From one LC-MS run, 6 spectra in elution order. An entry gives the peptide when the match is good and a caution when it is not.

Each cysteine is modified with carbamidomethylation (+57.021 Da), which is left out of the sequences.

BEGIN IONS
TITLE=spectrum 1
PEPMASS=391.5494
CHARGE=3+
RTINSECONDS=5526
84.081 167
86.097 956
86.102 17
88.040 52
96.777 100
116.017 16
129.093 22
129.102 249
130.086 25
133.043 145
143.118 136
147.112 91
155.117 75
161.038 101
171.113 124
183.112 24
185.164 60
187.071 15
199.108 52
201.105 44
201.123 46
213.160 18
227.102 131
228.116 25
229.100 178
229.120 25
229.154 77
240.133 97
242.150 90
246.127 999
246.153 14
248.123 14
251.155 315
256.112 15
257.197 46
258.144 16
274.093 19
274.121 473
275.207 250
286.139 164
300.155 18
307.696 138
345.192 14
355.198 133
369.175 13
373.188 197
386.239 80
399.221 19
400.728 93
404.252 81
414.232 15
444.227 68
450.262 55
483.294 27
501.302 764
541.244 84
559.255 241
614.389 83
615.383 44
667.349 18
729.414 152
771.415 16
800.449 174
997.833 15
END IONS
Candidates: {"CIVADLPEKK": 0.99}
Chemical formula: C51H89N13O16S
Bond coverage: 8 of 9
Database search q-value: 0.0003
Peptide ends: one end was not made by the enzyme
What each peak is: 84.08 (immonium K-NH3) | 86.10 (immonium L/I) | 88.04 (immonium D) | 129.10 (y(1)-H2O) | 130.09 (y(1)-NH3) | 133.04 (a(1)) | 143.12 (int. VA-CO) | 147.11 (y(1)) | 171.11 (int. VA) | 185.16 (int. IV-CO) | 187.07 (int. AD) | 199.11 (int. PE-CO) | 201.12 (int. DL-CO) | 213.16 (int. IV) | 227.10 (int. PE) | 229.12 (int. DL) | 240.13 (int. EK-H2O) | 242.15 (y(4)-H2O(2+)) | 246.13 (a(2)) | 251.16 (y(4)(2+)) | 256.11 (b(2)-H2O) | 257.20 (y(2)-H2O) | 258.14 (int. EK) | 274.12 (b(2)) | 275.21 (y(2)) | 286.14 (int. VAD) | 300.16 (int. ADL) | 307.70 (y(5)(2+)) | 345.19 (a(3)) | 355.20 (int. PEK) | 373.19 (b(3)) | 386.24 (y(3)-H2O) | 399.22 (int. IVAD) | 400.73 (y(7)(2+)) | 404.25 (y(3)) | 444.23 (b(4)) | 450.26 (y(8)(2+)) | 483.29 (y(4)-H2O) | 501.30 (y(4)) | 541.24 (b(5)-H2O) | 559.26 (b(5)) | 614.39 (y(5)) | 729.41 (y(6)) | 800.45 (y(7))

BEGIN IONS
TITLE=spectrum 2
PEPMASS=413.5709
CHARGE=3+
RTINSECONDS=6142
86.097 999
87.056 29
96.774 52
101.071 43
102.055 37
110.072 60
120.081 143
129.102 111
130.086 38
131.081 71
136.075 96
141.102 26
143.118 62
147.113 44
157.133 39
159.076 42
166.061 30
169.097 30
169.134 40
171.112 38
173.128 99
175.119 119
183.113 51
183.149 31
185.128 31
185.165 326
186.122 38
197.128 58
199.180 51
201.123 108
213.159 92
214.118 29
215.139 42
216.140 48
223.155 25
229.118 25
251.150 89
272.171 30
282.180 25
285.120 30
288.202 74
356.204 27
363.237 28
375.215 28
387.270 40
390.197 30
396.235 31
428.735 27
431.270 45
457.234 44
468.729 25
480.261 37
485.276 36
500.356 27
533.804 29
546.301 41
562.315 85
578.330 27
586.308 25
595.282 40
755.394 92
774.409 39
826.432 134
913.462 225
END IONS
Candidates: {"LHLVDLDGAKR picked at isotope +2": 0.60}
What each peak is: 86.10 (immonium L/I) | 110.07 (immonium H) | 175.12 (y(1)) | 216.14 (y(4)(2+)) | 223.16 (a(2)) | 251.15 (b(2)) | 375.22 (y(10)(3+)) | 431.27 (y(4)) | 485.28 (y(9)-NH3(2+)) | 546.30 (y(5)) | 562.32 (y(10)(2+)) | 578.33 (b(5)) | 774.41 (y(7))

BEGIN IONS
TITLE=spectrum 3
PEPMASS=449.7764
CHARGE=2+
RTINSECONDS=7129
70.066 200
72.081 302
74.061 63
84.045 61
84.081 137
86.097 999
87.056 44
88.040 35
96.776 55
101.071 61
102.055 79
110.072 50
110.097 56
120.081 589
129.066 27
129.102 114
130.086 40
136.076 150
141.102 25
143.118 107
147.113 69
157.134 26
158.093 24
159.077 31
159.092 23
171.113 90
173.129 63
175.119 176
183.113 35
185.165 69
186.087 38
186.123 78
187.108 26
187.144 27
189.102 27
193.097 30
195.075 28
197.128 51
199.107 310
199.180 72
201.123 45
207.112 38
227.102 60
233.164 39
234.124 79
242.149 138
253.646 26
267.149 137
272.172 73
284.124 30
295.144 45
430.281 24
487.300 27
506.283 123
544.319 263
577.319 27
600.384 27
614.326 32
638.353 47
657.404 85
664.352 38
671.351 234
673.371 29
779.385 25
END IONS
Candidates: {"GALLGVNVR": 0.75}
What each peak is: 72.08 (immonium V) | 86.10 (immonium L/I) | 87.06 (immonium N) | 101.07 (a(2)) | 129.07 (b(2)) | 158.09 (y(1)-NH3) | 175.12 (y(1)) | 242.15 (b(3)) | 487.30 (y(4)) | 544.32 (y(5)) | 657.40 (y(6))

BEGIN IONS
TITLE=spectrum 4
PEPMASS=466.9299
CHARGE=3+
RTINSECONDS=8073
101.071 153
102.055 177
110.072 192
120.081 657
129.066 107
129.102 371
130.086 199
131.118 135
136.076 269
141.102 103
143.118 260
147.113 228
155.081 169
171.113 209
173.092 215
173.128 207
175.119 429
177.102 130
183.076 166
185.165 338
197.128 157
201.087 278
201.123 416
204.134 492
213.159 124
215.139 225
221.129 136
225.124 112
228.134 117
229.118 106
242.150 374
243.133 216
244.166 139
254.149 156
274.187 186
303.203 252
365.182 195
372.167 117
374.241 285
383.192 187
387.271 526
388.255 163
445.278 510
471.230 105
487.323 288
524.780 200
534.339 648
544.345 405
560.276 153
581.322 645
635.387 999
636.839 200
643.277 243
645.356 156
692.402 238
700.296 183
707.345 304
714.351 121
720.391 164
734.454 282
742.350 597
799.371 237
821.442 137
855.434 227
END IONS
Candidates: none found

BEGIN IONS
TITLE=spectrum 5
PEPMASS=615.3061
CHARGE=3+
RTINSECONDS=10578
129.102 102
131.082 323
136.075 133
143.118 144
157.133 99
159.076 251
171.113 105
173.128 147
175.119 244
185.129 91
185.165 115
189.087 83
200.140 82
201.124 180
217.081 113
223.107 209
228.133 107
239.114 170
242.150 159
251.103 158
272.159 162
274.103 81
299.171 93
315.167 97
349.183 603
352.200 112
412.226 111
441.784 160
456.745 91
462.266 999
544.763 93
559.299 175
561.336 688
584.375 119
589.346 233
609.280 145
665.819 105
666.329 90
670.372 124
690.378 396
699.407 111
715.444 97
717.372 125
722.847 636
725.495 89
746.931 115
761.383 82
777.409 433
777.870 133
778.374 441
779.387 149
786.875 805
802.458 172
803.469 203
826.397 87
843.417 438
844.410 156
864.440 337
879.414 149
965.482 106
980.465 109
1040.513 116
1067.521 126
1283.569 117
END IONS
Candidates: {"SAIQNIETTSSEVLSSR, carrying a sodium ion in place of a proton (+21.982 Da) at an undetermined site": 0.90}
What each peak is: 131.08 (a(2)) | 157.13 (int. AI-CO) | 159.08 (b(2)) | 173.13 (int. LS-CO) | 175.12 (y(1)) | 185.13 (int. AI) | 189.09 (int. TS) | 200.14 (int. NI-CO) | 201.12 (int. LS) | 217.08 (int. SE) | 228.13 (int. NI) | 242.15 (int. IQ) | 272.16 (b(3)) | 349.18 (y(3)) | 462.27 (y(4)) | 561.34 (y(5)) | 609.28 (y(11)(2+)) | 665.82 (y(12)(2+)) | 690.38 (y(6)) | 722.85 (y(13)(2+)) | 777.41 (y(7)) | 777.87 (y(14)-H2O(2+)) | 778.37 (b(7)) | 786.88 (y(14)(2+)) | 843.42 (y(15)(2+)) | 864.44 (y(8)) | 879.41 (b(8)) | 965.48 (y(9)) | 980.47 (b(9)) | 1283.57 (b(12))

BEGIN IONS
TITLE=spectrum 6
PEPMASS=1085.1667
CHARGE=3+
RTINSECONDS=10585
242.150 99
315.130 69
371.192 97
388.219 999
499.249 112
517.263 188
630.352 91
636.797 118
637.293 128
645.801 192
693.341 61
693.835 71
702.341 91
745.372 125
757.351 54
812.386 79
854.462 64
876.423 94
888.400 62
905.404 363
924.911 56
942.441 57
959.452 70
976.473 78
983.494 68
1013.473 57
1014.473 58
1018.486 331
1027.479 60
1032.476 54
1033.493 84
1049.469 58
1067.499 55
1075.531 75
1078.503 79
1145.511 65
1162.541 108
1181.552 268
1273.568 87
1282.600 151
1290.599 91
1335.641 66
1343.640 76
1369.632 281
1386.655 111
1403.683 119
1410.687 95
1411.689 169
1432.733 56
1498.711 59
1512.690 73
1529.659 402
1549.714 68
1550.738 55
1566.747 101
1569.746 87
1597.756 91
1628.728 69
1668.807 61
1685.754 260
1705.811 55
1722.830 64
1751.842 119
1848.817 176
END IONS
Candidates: {"QLEYKNEAGEQIYGVCSTYLCDIEPGSK picked at isotope +2": 0.99}
Chemical formula: C140H215N35O50S2
Bond coverage: 19 of 27
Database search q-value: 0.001
What each peak is: 242.15 (b(2)) | 315.13 (int. NEA) | 371.19 (b(3)) | 388.22 (y(4)) | 499.25 (y(5)-H2O) | 517.26 (y(5)) | 630.35 (y(6)) | 636.80 (b(11)-H2O(2+)) | 637.29 (b(11)-NH3(2+)) | 645.80 (b(11)(2+)) | 693.34 (b(12)-H2O(2+)) | 693.84 (b(12)-NH3(2+)) | 702.34 (b(12)(2+)) | 745.37 (y(7)) | 812.39 (b(14)(2+)) | 905.40 (y(8)) | 924.91 (y(16)(2+)) | 959.45 (b(8)-NH3) | 976.47 (b(8)) | 1018.49 (y(9)) | 1033.49 (b(9)) | 1078.50 (parent-H2O(3+)) | 1145.51 (b(10)-NH3) | 1162.54 (b(10)) | 1181.55 (y(10)) | 1273.57 (b(11)-NH3) | 1282.60 (y(11)) | 1290.60 (b(11)) | 1369.63 (y(12)) | 1386.66 (b(12)-NH3) | 1403.68 (b(12)) | 1529.66 (y(13)) | 1549.71 (b(13)-NH3) | 1566.75 (b(13)) | 1628.73 (y(14)) | 1685.75 (y(15)) | 1705.81 (b(15)-NH3) | 1722.83 (b(15)) | 1848.82 (y(16))

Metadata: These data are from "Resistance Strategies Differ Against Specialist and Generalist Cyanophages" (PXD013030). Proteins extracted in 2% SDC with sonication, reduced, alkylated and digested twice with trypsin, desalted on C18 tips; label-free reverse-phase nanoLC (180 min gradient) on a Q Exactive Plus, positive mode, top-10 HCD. For digestion, trypsin was used. Fragmentation used: HCD.